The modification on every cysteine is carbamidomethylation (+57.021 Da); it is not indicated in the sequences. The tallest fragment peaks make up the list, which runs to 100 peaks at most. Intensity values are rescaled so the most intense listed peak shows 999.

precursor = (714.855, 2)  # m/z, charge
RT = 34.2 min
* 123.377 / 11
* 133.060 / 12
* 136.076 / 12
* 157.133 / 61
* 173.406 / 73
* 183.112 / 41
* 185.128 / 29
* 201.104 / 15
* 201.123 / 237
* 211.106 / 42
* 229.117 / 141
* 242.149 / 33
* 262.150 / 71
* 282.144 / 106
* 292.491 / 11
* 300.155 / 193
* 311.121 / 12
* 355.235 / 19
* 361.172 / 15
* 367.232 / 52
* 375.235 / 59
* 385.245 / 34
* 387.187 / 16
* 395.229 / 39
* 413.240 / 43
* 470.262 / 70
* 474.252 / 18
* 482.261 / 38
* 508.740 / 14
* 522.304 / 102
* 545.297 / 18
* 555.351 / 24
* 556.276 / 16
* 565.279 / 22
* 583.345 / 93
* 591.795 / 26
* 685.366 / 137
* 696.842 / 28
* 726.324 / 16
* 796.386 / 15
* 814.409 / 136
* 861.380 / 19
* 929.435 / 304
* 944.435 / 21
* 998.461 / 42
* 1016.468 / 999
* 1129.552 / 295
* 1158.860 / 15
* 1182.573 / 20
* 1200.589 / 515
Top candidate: EVALSDEYFISR
ID confidence: 0.99
Runners-up: none close
Calculated mass: 1427.6933 Da
Cleavages seen: 9 of 11
Protein match: Citrate synthase (aarA, A0A0D8FWD8)
Protein positions: 340-351
Species: Ferrimicrobium acidiphilum
Measured neutral mass: 1427.695 Da
Peptide ends: one end was not made by the enzyme
Interpreted peaks: {"Y immonium": 136.08, "int AL-CO": 157.13, "int AL": 185.13, "a2": 201.12, "b2-H2O": 211.11, "b2": 229.12, "y2": 262.15, "b3-H2O": 282.14, "b3": 300.16, "y3": 375.24, "a4": 385.25, "int ALSD": 387.19, "b4-H2O": 395.23, "b4": 413.24, "b5-H2O": 482.26, "y8²⁺": 508.74, "y4": 522.30, "y9-H2O²⁺": 556.28, "y9²⁺": 565.28, "y10-H2O²⁺": 591.80, "y5": 685.37, "b7-H2O": 726.32, "y6": 814.41, "y7": 929.44, "y8-H2O": 998.46, "y8": 1016.47, "y9": 1129.55, "y10-H2O": 1182.57, "y10": 1200.59}

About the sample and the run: The sample derives from Ferrimicrobium acidiphilum DSM 19497. Conditions of this sample: strain: DSM 19497; material: cells. Digestion protease: trypsin. Fragmentation by HCD; spectra measured on Orbitrap Fusion.